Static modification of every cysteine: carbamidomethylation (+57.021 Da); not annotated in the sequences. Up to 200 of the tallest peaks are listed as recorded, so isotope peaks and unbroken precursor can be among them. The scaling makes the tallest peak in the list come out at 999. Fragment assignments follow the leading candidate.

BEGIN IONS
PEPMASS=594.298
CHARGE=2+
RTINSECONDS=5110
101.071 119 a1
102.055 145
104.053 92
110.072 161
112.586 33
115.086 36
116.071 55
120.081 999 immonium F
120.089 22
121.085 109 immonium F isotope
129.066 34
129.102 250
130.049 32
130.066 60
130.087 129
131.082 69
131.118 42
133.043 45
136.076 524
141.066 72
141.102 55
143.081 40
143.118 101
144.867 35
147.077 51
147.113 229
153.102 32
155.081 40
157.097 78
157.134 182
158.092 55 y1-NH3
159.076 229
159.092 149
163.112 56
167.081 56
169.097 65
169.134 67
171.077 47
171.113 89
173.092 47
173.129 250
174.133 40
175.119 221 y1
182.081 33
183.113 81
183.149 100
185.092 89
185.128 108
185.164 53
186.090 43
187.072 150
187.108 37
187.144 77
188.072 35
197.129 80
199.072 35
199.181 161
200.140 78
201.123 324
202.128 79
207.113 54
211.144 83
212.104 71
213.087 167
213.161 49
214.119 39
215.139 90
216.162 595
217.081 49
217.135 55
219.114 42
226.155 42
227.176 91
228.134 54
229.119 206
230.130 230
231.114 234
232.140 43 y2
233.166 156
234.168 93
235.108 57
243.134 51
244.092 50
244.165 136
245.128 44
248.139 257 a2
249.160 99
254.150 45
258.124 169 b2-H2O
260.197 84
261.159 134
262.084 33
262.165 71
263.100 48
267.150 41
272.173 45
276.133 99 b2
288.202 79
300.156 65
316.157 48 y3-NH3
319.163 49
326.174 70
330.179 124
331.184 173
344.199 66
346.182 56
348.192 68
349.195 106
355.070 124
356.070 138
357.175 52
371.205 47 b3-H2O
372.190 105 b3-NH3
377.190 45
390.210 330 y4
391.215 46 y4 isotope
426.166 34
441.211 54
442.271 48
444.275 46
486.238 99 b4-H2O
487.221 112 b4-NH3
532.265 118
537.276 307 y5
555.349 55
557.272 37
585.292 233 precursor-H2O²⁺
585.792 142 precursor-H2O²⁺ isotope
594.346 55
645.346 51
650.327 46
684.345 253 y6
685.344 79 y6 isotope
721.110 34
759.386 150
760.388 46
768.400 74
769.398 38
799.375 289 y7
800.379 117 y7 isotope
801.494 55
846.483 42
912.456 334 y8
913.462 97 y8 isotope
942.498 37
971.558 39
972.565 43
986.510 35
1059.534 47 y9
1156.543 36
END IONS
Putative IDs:
1. QFLDFFGTGR: high
Elemental formula: C56H78N14O15
Monoisotopic mass: 1186.5771 Da
Matched intensity: 30%
Cleavages seen: 8 of 9
Order not shown by the fragments: G7-T8

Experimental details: Digestion was done with trypsin. Fragmentation mode: HCD.